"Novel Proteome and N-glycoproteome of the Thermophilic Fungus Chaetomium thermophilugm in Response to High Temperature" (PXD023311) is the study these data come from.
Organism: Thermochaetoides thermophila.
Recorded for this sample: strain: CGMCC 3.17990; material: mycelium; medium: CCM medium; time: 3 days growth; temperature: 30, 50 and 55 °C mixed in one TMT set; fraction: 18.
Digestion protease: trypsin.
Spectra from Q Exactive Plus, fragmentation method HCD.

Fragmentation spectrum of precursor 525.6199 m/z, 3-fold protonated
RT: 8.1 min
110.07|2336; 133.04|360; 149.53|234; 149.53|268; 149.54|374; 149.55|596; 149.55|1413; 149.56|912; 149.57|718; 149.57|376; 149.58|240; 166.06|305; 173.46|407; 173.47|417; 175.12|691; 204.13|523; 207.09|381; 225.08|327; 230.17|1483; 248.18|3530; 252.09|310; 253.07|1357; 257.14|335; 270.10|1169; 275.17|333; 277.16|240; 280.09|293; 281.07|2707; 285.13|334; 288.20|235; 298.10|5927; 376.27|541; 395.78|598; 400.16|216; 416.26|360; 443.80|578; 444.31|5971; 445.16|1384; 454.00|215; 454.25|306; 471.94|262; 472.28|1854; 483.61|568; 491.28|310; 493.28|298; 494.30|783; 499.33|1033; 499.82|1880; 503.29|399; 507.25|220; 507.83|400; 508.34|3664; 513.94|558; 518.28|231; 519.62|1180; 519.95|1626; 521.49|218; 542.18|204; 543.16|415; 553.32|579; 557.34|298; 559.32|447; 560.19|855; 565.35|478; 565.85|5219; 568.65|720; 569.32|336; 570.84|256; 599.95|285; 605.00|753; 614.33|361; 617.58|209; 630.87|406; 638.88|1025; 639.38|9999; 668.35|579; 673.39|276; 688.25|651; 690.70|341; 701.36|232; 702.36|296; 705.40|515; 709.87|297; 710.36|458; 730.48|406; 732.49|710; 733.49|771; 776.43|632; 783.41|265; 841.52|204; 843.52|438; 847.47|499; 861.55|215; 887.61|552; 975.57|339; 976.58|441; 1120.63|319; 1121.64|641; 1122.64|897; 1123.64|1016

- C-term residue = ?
  The residue is lysine (K).

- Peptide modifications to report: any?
  Yes, it bears carbamidomethylation on C1, a TMT 6/10/11-plex tag on K8 and a TMT 6/10/11-plex tag on K9.

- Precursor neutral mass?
  1573.838 Da. Working: subtract the proton mass 1.00728 from the m/z, then multiply by 3.

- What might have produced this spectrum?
  C[+57.0215]HFDQPGK[+229.1629]K[+229.1629] (99%)

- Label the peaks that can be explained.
  376.27 -> y1; 395.78 -> y3++; 887.61 -> y4; 444.31 -> y4++; 508.34 -> y5++; 565.85 -> y6++; 639.38 -> y7++; 472.28 -> y8+++; 298.10 -> b2; 149.55 -> b2++; 445.16 -> b3; 560.19 -> b4; 688.25 -> b5; 499.82 -> y5-NH3++; 557.34 -> y6-NH3++; 630.87 -> y7-NH3++; 280.09 -> b2-H2O; 542.18 -> b4-H2O; 133.04 -> a1; 270.10 -> a2; 519.62 -> precursor-H2O+++; 519.95 -> precursor-NH3+++; 257.14 -> int(HF-CO); 285.13 -> int(HF); 400.16 -> int(HFD); 110.07 -> immonium H; 230.17 -> cleaved tag